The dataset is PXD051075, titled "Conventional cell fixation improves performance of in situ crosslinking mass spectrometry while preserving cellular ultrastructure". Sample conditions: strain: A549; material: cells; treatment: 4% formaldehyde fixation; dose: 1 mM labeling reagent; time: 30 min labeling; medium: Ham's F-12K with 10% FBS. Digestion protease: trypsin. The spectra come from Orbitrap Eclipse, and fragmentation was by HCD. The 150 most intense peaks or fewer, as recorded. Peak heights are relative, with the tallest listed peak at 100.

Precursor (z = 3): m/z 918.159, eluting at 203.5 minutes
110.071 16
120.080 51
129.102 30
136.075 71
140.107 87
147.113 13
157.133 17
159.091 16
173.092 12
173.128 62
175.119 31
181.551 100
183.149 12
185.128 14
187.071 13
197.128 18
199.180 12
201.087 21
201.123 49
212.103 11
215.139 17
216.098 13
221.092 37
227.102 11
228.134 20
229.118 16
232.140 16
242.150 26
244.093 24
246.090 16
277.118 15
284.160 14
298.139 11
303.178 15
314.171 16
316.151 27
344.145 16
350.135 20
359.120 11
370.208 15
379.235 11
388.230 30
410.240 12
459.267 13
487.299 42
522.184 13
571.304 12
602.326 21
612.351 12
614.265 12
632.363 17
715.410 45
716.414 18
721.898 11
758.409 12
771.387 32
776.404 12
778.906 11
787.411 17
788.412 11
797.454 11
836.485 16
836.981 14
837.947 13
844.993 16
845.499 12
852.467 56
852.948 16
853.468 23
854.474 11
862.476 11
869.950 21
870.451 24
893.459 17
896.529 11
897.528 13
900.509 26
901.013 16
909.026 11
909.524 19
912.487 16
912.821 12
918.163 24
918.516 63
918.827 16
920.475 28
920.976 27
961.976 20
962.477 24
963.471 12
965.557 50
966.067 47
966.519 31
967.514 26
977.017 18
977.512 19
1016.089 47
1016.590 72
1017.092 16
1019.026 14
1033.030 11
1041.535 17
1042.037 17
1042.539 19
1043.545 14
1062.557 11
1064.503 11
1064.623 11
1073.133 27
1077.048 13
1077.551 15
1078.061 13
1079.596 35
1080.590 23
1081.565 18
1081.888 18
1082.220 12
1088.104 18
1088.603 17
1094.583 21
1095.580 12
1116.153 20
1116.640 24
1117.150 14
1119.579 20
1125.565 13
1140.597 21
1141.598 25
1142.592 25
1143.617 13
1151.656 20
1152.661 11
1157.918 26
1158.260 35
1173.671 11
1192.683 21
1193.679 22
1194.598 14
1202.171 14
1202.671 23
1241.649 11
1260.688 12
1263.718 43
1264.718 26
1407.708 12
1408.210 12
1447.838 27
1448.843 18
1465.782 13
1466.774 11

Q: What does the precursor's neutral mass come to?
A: 2751.455 Da, where the mass equals 3 times (m/z − 1.00728).

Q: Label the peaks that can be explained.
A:
175.119  y(1) +R
232.140  y(2) +G
388.230  y(4) +GV
487.299  y(5) +V
602.326  y(6) +D
715.410  y(7) +L
852.467  y(8) +H
966.519  y(9) +N
1079.596  y(10) +L
1192.683  y(11) +L
1263.718  y(12) +A
632.363  y(12)++
1447.838  y(13) +K[Propionyl]
844.993  y(15)++ +QL
909.026  y(16)++ +Q
965.557  y(17)++ +L
1016.089  y(18)++ +T
1116.153  y(20)++ +SL
1173.671  y(21)++ +D
1202.171  y(22)++ +G
221.092  b(2) +YG
350.135  b(3) +E
522.184  b(5) +GD
836.485  y(15)-NH3++
900.509  y(16)-NH3++
918.163  parent+++
244.093  int. GEG
298.139  int. DSL-H2O
316.151  int. DSL
359.120  int. GEGD
370.208  int. LQQ
110.071  Imm-H
136.075  Imm-Y
716.414  y(7) M+1
836.981  y(15)-NH3++ M+1
845.499  y(15)++ M+1
853.468  y(8) M+1
854.474  y(8) M+2
901.013  y(16)-NH3++ M+1
909.524  y(16)++ M+1
966.067  y(17)++ M+1
1016.590  y(18)++ M+1
1017.092  y(18)++ M+2
1080.590  y(10) M+1
1193.679  y(11) M+1
1202.671  y(22)++ M+1
1264.718  y(12) M+1
1448.843  y(13) M+1

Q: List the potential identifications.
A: YGEGDSLTLQQLK[Propionyl]ALLNHLDVGVGR (strong)

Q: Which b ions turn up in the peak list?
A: b2, b3 and b5.